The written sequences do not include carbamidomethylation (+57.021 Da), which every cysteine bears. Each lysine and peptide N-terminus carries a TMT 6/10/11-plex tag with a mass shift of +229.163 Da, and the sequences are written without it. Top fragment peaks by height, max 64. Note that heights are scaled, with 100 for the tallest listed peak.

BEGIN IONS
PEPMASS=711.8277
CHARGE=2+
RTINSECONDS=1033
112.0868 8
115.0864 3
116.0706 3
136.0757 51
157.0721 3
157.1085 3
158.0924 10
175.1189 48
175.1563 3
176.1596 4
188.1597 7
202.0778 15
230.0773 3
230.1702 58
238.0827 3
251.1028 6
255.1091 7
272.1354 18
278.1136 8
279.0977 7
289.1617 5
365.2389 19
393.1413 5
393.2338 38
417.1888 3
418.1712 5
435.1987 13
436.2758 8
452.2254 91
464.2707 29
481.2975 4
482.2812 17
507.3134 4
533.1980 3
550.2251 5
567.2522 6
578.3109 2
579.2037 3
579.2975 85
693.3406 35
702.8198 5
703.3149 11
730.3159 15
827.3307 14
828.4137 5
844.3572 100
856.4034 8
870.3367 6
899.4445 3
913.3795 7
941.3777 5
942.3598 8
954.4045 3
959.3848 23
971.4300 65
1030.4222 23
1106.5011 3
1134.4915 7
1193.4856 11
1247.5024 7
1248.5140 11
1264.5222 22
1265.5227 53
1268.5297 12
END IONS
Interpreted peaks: y1 175.1189 | y2 289.1617 | y3 452.2254 | y4 567.2522 | y5 730.3159 | y6 844.3572 | y7 959.3848 | y8 1030.4222 | b1 393.2338 | b2 464.2707 | b3 579.2975 | b4 693.3406 | b5 856.4034 | b6 971.4300 | b7 1134.4915 | y1-H2O 157.1085 | y1-NH3 158.0924 | y2-NH3 272.1354 | y3-NH3 435.1987 | y4-NH3 550.2251 | y6-NH3 827.3307 | y7-H2O 941.3777 | y7-NH3 942.3598 | b6-NH3 954.4045 | a1 365.2389 | a2 436.2758 | a5 828.4137 | a7 1106.5011 | prec-H2O 2+ 702.8198 | prec-NH3 2+ 703.3149 | int N(+0.98)N 230.0773 | int YD-CO 251.1028 | int NY 278.1136 | int YD 279.0977 | int N(+0.98)NY 393.1413 | imm(R-NH3) 112.0868 | imm(Y) 136.0757 | tag ion 230.1702
First choice: YAN(+0.98)NYDYNR
Probability correct: 99%
Calculated mass: 1421.6414 Da
Precursor mass error: -0.4 ppm
Intensity explained: 79%
Bond coverage: 8 of 8
Residues whose order the peaks leave open: none

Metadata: The sample originates from Chryseobacterium sp. P567. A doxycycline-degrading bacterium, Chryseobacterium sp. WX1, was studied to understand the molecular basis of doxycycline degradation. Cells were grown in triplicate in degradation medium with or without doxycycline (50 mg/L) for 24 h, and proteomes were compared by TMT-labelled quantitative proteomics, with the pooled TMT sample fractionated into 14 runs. Conditions of this sample: strain: WX1; material: cells; time: 24 h; medium: doxycycline degradation medium. The proteins underwent trypsin digestion. These are HCD spectra acquired on Orbitrap Exploris 480.